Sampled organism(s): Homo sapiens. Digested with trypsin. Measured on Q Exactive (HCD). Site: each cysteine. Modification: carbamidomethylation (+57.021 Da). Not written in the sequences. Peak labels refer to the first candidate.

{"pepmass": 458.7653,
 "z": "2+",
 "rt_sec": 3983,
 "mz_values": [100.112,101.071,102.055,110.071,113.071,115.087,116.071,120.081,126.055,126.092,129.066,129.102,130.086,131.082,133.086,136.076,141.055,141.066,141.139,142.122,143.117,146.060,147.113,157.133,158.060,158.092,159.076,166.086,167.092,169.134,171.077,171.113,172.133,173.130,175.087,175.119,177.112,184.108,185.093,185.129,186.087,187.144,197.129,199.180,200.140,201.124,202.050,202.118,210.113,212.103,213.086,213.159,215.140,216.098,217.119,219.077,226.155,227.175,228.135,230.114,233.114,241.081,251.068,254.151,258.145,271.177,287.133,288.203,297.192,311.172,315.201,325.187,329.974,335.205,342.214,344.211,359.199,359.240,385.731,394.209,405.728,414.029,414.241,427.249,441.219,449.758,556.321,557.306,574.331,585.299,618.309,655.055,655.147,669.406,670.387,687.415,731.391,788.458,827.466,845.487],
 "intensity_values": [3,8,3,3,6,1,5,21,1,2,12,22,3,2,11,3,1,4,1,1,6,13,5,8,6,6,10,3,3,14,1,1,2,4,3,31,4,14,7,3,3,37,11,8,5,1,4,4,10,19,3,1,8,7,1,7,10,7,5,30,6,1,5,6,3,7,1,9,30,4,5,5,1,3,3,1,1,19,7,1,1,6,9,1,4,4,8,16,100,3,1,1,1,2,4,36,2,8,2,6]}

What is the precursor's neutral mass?
915.516 Da, found by subtracting 1.00728 from the m/z and multiplying the difference by 2.

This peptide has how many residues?
Residues: 8.

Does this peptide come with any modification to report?
No modification to report.

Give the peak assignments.
mz,ion
175.119,y1
288.203,y2
359.240,y3
574.331,y5
687.415,y6
344.211,y6²⁺
788.458,y7
230.114,b2
158.092,y1-NH3
271.177,y2-NH3
342.214,y3-NH3
556.321,y5-H2O
557.306,y5-NH3
669.406,y6-H2O
670.387,y6-NH3
335.205,y6-H2O²⁺
385.731,y7-H2O²⁺
212.103,b2-H2O
213.086,b2-NH3
325.187,b3-H2O
101.071,a1
202.118,a2
315.201,a3
449.758,p-H2O²⁺
131.082,internal SA-CO
141.066,internal SA-H2O
157.133,internal AI-CO
159.076,internal SA
185.129,internal AI
187.144,internal TL-CO
197.129,internal TL-H2O
215.140,internal TL
216.098,internal QS
287.133,internal QSA

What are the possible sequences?
QTLQSAIR
Match probability: 0.99